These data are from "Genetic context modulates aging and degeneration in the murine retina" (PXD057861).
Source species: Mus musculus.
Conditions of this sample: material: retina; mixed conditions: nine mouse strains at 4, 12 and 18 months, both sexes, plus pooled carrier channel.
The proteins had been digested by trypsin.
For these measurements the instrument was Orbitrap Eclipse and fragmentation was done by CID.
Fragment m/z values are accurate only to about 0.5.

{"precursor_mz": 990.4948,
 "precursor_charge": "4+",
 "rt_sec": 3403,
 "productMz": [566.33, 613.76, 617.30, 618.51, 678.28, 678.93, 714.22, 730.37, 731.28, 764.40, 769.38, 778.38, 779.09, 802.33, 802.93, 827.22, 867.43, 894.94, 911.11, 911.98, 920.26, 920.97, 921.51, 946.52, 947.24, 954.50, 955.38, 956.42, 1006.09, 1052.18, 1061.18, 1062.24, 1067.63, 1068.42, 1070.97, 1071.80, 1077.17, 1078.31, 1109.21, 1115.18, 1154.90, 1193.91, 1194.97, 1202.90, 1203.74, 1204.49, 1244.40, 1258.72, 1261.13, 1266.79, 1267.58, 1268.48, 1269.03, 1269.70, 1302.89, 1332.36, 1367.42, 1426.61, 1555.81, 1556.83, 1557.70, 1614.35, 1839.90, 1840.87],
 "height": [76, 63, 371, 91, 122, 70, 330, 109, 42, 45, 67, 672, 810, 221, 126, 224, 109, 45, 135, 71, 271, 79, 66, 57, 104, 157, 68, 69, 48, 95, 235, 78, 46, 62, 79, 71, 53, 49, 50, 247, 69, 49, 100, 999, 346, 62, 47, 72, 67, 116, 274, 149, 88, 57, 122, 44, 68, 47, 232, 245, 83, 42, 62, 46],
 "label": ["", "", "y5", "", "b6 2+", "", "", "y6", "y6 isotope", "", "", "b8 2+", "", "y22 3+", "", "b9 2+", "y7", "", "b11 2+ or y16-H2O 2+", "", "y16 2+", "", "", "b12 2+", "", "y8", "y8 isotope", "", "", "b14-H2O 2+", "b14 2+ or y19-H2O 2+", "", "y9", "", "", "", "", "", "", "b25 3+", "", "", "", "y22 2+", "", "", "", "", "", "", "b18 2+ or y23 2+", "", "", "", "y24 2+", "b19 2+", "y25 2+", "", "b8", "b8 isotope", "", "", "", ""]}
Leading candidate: (tmtpro)-K(tmtpro)C(cam)EAEEAEPPAATQPQTSETQISHLPESER (confidence 0.99)
Mods: a TMTpro tag on the N-terminus, a TMTpro tag on K1 and carbamidomethylation on C2 | Chemical formula: C154[13C]14H270N42[15N]4O61S | Calculated monoisotopic mass: 3957.9511 Da | Bonds covered: 12 of 29 | Residues whose order the peaks leave open: K1-E5, A7-E8, P10-A12, T13-Q14, P15-E19, T20-Q21, P26-R30